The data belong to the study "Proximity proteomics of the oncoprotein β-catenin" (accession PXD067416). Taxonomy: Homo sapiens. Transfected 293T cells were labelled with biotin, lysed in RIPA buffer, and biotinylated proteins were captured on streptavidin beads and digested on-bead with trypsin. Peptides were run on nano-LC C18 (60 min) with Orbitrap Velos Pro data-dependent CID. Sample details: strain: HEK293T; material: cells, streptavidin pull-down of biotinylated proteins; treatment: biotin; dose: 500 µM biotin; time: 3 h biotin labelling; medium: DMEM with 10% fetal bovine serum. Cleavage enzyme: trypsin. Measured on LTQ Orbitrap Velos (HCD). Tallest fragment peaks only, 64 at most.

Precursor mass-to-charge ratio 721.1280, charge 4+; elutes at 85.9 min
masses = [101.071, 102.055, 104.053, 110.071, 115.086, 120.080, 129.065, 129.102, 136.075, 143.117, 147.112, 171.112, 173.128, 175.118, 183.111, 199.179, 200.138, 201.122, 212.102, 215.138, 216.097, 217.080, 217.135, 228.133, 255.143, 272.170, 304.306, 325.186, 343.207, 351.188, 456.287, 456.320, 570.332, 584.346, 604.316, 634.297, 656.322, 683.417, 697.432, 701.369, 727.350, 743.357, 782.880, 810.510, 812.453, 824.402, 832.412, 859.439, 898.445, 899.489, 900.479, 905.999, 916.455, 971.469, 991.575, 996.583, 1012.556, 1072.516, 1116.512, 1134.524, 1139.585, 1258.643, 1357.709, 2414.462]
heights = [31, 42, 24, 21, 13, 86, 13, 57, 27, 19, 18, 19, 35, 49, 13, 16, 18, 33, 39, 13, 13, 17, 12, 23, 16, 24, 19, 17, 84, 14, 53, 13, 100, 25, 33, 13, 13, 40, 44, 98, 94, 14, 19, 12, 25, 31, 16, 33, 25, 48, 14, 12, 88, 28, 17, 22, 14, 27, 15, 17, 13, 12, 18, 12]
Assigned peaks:
y1 +R 175.118
y2 +P 272.170
y3 +A 343.207
y4 +I 456.287
y5 +N 570.332
y6 +I 683.417
y7 +E 812.453
y8 +S 899.489
y11 +DML 1258.643
y12 +V 1357.709
b6 727.350
b7 +P 824.402
b8 +F 971.469
b9 +T 1072.516
y2-NH3 255.143
internal-LS-CO 173.128
internal-LS-H2O 183.111
internal-NL-CO 200.138
internal-LS 201.122
internal-PN 212.102
internal-SE 217.080
internal-NL 228.133
internal-PNL 325.186
imm(E) 102.055
imm(M) 104.053
imm(F) 120.080
y8 M+1 900.479
Shortlist:
1. NMRLPDPFTPNLKVDMLSEINIAPR	99%
PTMs: none | Chemical formula: C127H209N35O37S2 | Explained intensity: 54% | Bonds covered: 14 of 24 | From protein: CCR4-NOT transcription complex subunit 1 (CNOT1, A5YKK6) | Species: Homo sapiens